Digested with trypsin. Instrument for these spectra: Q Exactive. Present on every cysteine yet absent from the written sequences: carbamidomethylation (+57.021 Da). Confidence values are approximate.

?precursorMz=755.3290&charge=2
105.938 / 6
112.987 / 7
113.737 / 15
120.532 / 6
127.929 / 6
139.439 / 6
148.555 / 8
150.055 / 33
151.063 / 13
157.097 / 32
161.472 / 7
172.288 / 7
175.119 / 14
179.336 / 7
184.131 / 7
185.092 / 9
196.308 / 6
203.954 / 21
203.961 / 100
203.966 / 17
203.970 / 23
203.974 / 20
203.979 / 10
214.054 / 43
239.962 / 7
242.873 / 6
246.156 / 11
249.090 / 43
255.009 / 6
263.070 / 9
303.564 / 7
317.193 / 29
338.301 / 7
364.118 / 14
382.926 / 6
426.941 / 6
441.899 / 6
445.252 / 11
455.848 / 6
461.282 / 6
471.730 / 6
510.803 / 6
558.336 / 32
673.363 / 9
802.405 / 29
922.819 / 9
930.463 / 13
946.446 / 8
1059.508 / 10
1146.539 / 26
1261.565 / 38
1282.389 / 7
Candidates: {"TM(ox)DSEQEDLQAAR": 0.99}
Modifications: oxidation on M2
Formula: C58H96N18O27S
Monoisotopic mass: 1508.6413 Da
Mass error: +1.4 ppm
Matched intensity: 36%
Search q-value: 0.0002
Marked peaks: 175.12 is y1 | 185.09 is b2-CH4SO | 246.16 is y2 | 249.09 is b2 | 317.19 is y3 | 364.12 is b3 | 445.25 is y4 | 558.34 is y5 | 673.36 is y6 | 802.41 is y7 | 930.46 is y8 | 1059.51 is y9 | 1146.54 is y10 | 1261.57 is y11